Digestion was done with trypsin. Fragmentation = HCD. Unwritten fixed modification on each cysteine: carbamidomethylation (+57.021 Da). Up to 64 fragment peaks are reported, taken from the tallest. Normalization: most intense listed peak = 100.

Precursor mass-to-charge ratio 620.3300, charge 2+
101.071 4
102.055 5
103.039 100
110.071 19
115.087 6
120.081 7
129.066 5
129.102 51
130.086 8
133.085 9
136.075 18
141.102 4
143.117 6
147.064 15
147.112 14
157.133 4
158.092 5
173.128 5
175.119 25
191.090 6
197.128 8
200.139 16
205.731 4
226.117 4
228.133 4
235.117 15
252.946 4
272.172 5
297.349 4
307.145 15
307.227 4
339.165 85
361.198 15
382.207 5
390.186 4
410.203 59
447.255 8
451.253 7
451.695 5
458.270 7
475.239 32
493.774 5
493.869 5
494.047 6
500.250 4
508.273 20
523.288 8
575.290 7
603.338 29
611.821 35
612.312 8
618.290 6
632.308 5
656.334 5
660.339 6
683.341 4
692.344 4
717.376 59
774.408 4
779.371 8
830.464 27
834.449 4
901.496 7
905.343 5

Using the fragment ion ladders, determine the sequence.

A neutral mass of 1238.645 Da follows from the precursor at m/z 620.3300 with charge 2+.

y ions read from the C-terminal end; the starting point is water plus a proton (19.018):
y1 175.119: +156.101 = R
y2 361.198: +186.079 = W
y3 475.239: +114.041 = N
y4 603.338: +128.099 = K
y5 717.376: +114.038 = N
y6 830.464: +113.088 = L/I
y7 901.496: +71.032 = A
Last y -> MH+ (whole peptide): 338.16 = a gap, left open

b series, N-terminal end first, starting from the mass of a proton (1.007):
b(n) 339.165: +338.158 = a gap, left open
b(n) 410.203: +71.038 = A
b(n) 523.288: +113.085 = L/I

Together the steps give {338.158}ALNKNWR, with each open stretch written as its mass. Any L could be I.

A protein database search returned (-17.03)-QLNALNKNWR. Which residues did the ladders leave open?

338.158 Da is (-17.03)-QLN, whose residues add up to 338.159.
Whole peptide: calculated 1238.652 Da, measured 1238.645.

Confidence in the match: 0.99
Explained peaks:
* 101.071 = immonium Q
* 158.092 = y1-NH3
* 175.119 = y1
* 197.128 = a2
* 200.139 = int LN-CO
* 228.133 = int LN
* 339.165 = b3
* 361.198 = y2
* 382.207 = a4
* 410.203 = b4
* 451.253 = y7^2+
* 475.239 = y3
* 508.273 = y8^2+
* 523.288 = b5
* 603.338 = y4
* 611.821 = precursor-NH3^2+
* 717.376 = y5
* 830.464 = y6
* 901.496 = y7